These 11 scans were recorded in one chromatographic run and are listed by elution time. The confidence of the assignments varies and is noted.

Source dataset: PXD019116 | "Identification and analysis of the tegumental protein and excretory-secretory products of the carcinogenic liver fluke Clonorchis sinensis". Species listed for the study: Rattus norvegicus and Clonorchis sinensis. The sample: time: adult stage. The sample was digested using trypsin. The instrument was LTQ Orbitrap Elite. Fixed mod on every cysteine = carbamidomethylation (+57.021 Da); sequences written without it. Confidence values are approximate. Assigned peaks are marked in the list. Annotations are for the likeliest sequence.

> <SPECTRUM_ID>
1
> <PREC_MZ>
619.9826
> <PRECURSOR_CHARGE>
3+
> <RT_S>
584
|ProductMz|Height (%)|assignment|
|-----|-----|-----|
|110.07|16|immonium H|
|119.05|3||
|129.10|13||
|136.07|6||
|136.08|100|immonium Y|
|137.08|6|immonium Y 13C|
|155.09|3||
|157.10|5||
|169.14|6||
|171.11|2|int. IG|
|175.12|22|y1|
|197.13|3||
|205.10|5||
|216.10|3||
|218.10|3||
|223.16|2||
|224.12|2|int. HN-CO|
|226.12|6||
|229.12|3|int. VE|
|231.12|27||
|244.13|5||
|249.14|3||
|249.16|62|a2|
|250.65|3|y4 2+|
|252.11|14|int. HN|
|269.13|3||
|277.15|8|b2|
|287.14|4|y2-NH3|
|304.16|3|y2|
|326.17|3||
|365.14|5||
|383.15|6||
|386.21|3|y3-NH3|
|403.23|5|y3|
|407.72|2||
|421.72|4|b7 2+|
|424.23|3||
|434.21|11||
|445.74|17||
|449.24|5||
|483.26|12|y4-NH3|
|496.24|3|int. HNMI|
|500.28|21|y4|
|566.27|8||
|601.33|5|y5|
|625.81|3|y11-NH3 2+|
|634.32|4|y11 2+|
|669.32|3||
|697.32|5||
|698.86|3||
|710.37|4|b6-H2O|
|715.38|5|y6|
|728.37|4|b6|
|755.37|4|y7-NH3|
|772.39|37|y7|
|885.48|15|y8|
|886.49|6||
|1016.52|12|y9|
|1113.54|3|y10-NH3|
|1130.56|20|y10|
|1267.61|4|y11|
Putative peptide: YIADKHNMIGNTPVER (almost certain, 99%)
Monoisotopic mass: 1856.9203 Da; Intensity explained: 70%; Cleavages seen: 12 of 15

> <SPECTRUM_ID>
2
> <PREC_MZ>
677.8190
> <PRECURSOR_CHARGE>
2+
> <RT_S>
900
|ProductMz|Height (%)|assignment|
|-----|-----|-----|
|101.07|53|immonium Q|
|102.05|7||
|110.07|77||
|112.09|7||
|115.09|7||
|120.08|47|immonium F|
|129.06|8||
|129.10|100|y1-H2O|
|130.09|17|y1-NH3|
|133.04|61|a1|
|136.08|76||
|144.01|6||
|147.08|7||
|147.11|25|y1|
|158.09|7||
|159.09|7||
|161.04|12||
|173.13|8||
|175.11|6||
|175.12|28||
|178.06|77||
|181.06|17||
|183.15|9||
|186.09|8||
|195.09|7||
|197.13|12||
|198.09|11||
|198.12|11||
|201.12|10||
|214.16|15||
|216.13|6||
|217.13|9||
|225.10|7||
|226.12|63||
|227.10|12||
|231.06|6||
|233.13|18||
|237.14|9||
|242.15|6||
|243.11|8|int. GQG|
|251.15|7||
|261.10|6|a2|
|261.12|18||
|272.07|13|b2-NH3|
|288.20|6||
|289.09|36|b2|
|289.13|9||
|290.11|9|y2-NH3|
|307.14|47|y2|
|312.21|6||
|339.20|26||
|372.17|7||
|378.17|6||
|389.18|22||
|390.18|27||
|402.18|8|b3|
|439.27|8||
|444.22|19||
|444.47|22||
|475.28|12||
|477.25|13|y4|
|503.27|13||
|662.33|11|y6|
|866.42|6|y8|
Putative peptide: CQLSGFGQGICK (almost certain, 99%)
Monoisotopic mass: 1353.6169 Da; Intensity explained: 37%; Cleavages seen: 7 of 11; From protein: Uncharacterized protein (CLF_101970, H2KPG9); Taxon: Clonorchis sinensis

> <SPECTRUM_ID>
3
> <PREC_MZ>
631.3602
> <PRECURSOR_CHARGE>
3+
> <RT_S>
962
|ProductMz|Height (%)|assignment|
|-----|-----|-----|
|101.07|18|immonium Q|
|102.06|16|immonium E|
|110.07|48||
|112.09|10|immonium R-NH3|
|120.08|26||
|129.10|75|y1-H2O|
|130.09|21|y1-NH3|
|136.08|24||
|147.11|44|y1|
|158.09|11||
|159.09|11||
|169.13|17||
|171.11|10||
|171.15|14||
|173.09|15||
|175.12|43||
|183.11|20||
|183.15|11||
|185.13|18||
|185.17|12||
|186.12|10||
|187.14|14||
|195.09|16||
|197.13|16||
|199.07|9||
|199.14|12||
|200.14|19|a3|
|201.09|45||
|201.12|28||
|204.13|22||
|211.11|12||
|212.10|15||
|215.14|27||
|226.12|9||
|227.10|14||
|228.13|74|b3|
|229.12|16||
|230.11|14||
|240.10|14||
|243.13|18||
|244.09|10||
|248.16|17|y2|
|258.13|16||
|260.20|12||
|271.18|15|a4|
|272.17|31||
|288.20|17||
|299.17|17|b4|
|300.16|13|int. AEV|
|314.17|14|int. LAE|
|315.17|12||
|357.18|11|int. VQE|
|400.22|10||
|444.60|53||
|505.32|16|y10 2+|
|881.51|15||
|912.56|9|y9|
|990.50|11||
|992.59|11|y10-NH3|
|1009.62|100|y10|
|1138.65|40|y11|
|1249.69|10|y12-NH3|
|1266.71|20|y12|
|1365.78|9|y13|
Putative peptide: GGLAEVVQEPVVRPAAATK (almost certain, 99%)
Monoisotopic mass: 1891.0527 Da; Intensity explained: 43%; Cleavages seen: 9 of 18

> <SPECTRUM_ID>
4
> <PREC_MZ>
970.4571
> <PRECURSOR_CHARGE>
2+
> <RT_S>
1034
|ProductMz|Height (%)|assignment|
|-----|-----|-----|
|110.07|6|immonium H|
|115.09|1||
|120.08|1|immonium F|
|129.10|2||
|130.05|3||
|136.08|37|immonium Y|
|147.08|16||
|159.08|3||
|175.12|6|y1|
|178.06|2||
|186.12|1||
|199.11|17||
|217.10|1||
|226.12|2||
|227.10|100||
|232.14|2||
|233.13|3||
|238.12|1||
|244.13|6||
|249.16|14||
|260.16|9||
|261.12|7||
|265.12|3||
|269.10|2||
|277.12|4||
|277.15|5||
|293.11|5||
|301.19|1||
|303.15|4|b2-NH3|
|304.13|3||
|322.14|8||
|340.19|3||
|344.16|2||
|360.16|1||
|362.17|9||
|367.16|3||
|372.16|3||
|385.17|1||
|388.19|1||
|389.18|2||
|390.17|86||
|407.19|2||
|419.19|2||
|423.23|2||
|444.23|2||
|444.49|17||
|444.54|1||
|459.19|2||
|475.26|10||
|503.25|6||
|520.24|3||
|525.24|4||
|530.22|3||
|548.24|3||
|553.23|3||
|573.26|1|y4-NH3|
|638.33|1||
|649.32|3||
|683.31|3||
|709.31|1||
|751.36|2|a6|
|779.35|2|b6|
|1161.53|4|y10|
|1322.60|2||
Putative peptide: YRECGIPASNAMHMFR (about even, 60%) / none of these (about even, 40%)

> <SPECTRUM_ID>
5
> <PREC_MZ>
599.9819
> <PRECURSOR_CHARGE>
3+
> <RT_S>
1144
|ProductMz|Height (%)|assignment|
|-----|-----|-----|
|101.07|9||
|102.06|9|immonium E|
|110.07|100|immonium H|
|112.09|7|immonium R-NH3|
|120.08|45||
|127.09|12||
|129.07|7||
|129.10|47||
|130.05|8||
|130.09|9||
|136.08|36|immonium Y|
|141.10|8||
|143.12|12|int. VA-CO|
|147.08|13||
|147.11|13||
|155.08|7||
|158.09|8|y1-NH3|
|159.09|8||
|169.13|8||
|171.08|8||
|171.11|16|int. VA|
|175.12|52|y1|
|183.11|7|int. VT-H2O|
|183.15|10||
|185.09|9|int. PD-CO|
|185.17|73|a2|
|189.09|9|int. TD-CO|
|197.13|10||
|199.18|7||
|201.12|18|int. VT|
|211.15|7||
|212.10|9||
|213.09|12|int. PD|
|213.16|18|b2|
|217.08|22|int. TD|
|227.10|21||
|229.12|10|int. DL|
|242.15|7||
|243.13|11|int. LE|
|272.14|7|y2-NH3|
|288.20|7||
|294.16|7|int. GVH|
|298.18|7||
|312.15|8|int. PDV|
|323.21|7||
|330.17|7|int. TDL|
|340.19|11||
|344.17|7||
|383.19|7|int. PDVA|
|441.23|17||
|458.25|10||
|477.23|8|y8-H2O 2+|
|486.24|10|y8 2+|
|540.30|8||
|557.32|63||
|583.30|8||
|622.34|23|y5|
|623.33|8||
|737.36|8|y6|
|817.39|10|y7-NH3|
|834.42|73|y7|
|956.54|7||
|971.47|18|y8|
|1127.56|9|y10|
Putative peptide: LVTDLEGVHPDVAYNR (highly likely, 90%)
Monoisotopic mass: 1796.9057 Da; Intensity explained: 59%; Cleavages seen: 7 of 15; From protein: Leukotriene-A4 hydrolase (CLF_103297, G7Y9I2); Taxon: Clonorchis sinensis

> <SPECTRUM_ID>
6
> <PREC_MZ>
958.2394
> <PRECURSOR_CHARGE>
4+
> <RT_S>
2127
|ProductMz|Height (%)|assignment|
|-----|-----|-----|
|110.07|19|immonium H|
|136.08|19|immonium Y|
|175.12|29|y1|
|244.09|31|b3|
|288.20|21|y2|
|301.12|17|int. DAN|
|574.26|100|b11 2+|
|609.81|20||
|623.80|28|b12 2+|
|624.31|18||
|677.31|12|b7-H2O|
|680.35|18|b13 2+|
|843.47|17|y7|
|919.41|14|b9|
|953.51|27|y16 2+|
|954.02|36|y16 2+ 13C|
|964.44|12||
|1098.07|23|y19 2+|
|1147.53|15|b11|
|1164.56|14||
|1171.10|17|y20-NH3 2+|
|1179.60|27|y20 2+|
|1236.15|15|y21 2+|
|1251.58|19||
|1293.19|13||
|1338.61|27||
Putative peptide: GDANIHSSHLDVLIYGTMPLHTSELREPSIEEIR (highly likely, 90%)
Monoisotopic mass: 3828.9105 Da; Intensity explained: 80%; Cleavages seen: 11 of 33

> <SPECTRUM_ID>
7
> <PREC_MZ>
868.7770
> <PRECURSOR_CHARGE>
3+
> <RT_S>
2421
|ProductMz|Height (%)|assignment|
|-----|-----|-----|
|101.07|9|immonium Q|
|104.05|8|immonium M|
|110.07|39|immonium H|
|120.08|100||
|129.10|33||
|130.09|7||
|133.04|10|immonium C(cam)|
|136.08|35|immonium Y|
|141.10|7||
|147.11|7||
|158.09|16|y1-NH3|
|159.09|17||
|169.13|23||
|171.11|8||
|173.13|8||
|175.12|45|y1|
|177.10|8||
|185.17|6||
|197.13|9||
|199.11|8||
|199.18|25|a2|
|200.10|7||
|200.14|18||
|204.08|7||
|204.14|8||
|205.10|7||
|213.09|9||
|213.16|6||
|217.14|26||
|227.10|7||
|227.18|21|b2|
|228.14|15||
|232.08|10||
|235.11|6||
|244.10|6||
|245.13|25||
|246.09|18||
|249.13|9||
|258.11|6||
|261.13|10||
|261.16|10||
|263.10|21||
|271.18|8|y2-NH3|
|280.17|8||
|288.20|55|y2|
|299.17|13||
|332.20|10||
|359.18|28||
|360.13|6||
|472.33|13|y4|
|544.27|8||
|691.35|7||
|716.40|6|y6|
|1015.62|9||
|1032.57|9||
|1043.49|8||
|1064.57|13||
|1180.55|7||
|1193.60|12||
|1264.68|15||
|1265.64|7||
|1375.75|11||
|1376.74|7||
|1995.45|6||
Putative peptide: LLLVCQLHEAMYGSGTDEDALIR (about even, 60%) / none of these (about even, 40%)

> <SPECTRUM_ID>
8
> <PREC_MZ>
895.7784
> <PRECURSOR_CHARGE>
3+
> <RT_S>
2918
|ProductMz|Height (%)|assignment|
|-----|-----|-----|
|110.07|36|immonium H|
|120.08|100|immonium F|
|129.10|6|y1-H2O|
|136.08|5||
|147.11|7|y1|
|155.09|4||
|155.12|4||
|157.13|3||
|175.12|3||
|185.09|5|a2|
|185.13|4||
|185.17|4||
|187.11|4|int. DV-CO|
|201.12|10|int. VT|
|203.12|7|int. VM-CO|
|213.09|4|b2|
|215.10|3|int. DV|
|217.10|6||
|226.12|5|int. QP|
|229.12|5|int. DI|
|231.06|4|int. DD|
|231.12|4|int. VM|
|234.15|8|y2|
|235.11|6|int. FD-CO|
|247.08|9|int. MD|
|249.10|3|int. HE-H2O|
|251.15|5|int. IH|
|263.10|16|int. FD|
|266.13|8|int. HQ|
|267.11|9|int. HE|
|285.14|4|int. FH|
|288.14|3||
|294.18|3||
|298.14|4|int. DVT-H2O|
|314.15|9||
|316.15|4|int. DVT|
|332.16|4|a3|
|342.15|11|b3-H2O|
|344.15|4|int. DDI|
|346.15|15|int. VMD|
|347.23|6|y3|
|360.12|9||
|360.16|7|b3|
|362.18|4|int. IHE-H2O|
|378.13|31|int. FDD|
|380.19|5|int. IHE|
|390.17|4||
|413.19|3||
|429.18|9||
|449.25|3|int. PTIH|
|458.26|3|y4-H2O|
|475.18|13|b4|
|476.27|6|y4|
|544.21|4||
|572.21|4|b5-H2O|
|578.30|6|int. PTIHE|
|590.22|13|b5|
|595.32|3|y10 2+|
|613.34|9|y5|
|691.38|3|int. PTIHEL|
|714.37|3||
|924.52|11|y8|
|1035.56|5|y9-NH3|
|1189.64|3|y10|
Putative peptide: [Gln->pyro-Glu]-QTFDDIVMDVTTFHQPTIHELSK (almost certain, 99%)
Monoisotopic mass: 2684.2792 Da; Intensity explained: 85%; Cleavages seen: 11 of 22

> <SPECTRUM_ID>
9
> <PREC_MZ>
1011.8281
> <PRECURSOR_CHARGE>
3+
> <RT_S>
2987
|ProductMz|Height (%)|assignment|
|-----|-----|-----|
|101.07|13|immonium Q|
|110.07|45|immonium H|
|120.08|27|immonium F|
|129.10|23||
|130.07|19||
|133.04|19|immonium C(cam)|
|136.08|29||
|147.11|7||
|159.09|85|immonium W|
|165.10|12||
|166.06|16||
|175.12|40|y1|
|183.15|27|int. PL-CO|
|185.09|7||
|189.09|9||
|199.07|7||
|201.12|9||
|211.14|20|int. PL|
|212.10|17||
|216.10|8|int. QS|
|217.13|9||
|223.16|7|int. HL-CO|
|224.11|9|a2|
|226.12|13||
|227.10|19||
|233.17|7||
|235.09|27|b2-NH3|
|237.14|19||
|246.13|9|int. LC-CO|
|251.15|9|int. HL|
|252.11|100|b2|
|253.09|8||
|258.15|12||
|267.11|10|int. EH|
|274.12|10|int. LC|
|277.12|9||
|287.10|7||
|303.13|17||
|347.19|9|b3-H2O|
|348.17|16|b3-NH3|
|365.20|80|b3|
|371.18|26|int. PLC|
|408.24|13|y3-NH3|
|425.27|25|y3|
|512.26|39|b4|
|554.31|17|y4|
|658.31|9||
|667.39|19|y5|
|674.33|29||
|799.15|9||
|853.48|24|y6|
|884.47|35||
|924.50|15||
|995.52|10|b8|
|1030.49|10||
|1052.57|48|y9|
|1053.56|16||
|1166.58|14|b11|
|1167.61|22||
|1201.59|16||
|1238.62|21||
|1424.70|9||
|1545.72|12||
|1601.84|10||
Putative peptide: NHLFPLCIGGGNDQSWANGAAWIEHLR (highly likely, 90%)
Monoisotopic mass: 3032.4464 Da; Intensity explained: 62%; Cleavages seen: 11 of 26; From protein: Formiminoglutamase (CLF_106198, G7YES7); Taxon: Clonorchis sinensis

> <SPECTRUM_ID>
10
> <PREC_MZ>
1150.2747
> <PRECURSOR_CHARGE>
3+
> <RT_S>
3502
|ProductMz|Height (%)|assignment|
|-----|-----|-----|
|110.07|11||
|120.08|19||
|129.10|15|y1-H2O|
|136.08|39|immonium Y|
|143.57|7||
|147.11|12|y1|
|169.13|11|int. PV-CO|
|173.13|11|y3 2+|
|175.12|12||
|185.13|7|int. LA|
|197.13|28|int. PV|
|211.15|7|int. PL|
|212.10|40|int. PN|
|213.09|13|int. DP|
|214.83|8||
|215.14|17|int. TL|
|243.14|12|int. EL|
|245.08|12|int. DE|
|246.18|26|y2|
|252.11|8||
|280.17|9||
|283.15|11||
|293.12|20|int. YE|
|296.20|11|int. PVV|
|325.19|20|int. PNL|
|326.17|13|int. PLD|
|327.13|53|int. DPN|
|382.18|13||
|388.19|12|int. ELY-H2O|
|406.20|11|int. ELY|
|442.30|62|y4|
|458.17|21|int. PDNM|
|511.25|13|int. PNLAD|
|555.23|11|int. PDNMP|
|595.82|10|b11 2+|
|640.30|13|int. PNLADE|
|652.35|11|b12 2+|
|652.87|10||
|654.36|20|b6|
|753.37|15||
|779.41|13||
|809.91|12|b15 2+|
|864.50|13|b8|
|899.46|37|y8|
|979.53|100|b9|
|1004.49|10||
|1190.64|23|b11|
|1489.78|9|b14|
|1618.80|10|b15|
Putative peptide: TVERPAPLDPNLADELYELAQTLPDNMPVVK (highly likely, 90%)
Monoisotopic mass: 3447.7596 Da; Intensity explained: 84%; Cleavages seen: 12 of 30; From protein: Uridine phosphorylase (CLF_103625, G7YA24); Taxon: Clonorchis sinensis

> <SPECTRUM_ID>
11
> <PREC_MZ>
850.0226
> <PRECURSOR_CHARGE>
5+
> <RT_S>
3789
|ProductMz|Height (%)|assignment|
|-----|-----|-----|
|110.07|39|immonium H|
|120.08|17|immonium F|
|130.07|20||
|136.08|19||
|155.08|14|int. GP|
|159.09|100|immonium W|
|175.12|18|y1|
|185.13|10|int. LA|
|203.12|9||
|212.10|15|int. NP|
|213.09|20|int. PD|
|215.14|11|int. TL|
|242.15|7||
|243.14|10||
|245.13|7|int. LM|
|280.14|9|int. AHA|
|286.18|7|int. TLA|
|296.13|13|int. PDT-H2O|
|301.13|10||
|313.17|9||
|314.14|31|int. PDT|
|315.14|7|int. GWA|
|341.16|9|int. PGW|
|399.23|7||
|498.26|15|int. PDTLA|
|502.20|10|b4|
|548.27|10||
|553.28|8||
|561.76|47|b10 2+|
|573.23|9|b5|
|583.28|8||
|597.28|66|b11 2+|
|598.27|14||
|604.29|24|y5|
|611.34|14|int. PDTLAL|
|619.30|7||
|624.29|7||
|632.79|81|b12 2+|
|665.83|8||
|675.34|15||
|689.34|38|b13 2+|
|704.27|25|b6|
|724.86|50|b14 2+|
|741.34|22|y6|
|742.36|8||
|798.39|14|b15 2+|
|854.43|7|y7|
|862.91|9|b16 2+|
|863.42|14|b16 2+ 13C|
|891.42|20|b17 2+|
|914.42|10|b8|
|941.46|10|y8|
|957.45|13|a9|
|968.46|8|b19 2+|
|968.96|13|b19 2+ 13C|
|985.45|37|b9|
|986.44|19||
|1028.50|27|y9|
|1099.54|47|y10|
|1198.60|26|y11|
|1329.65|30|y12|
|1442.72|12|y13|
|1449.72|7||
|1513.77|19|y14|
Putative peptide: DRDDAMPLAHAAIAFEGPGWANPDTLALMVASSIHGAWDR (almost certain, 99%)
Monoisotopic mass: 4245.0160 Da; Intensity explained: 84%; Cleavages seen: 25 of 39